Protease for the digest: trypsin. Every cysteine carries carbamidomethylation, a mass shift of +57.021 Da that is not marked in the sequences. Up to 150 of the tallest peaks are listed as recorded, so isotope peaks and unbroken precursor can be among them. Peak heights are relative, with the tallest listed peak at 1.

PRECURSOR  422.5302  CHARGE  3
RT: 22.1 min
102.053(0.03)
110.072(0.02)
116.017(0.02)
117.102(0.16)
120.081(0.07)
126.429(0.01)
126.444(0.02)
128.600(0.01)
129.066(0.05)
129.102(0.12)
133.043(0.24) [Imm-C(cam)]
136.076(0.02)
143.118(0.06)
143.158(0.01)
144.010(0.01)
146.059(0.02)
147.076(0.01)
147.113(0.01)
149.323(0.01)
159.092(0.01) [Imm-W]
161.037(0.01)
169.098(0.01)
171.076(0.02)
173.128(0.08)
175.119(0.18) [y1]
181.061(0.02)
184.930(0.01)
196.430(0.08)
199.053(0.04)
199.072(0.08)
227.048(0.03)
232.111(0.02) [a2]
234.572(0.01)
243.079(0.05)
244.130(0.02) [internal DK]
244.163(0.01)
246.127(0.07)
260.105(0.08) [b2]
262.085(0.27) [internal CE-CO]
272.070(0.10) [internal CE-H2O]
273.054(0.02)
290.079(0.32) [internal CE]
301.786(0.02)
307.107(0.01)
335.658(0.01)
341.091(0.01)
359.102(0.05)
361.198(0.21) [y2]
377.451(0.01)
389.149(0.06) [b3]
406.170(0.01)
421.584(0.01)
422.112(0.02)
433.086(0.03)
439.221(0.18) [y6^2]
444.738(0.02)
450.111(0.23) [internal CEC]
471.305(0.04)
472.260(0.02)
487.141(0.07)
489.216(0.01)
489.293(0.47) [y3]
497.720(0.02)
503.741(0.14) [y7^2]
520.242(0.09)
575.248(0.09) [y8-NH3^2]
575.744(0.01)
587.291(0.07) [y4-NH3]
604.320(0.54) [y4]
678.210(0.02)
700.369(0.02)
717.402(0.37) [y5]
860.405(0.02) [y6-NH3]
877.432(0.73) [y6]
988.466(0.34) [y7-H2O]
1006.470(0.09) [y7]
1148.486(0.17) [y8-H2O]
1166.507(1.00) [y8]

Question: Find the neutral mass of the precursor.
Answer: The m/z less the proton mass (1.00728), all multiplied by 3, is 1264.569 Da.

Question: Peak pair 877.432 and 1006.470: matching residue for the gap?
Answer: Subtraction gives 129.038, which matches the residue mass of glutamate (E) (129.043).

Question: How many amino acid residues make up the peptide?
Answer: 9 residues in total.

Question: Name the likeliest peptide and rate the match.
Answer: VCECIDKWR
Match confidence: 0.99

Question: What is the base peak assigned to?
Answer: It is y8 at m/z 1166.507: the last 8 residues (CECIDKWR), charge 1+.

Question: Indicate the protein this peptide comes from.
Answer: Protein phosphatase (SMACR_04268, A0A8S9A0T5), residues 424 to 432.

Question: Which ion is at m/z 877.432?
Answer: m/z 877.432 represents y6, namely the last 6 residues (CIDKWR), charge 1+.

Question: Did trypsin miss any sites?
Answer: It contains 1, located after K7.